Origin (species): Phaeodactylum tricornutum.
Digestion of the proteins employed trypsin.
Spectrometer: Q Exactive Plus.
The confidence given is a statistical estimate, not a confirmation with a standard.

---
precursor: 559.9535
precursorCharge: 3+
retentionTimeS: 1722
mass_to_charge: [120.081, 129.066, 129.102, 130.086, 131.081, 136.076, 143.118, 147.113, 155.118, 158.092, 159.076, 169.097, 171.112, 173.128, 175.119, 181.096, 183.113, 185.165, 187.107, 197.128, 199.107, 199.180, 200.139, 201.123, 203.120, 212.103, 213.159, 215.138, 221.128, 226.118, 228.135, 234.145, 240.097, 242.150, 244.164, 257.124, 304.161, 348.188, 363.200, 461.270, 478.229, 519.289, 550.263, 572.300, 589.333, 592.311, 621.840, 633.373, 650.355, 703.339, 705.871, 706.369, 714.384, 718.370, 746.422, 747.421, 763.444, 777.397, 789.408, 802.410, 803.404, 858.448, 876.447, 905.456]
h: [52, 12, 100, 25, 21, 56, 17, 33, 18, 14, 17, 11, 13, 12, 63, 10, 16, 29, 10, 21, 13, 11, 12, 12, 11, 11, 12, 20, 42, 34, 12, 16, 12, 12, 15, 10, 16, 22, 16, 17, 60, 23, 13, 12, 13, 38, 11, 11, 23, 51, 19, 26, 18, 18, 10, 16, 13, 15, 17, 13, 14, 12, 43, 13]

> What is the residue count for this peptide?
15 residues.

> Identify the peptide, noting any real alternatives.
KSFDPQVSAEQLNSK, 0.99

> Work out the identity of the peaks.
| m/z | ion |
|---|---|
| 120.081 | immonium F |
| 129.102 | y1-H2O |
| 130.086 | y1-NH3 |
| 147.113 | y1 |
| 199.107 | b2-NH3 |
| 234.145 | y2 |
| 348.188 | y3 |
| 363.200 | b3 |
| 461.270 | y4 |
| 478.229 | b4 |
| 572.300 | y5-NH3 |
| 589.333 | y5 |
| 703.339 | b6 |
| 718.370 | y6 |
| 789.408 | y7 |
| 802.410 | b7 |
| 876.447 | y8 |

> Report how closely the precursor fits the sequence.
We calculate m/z 559.9529, so the error is +1.0 ppm.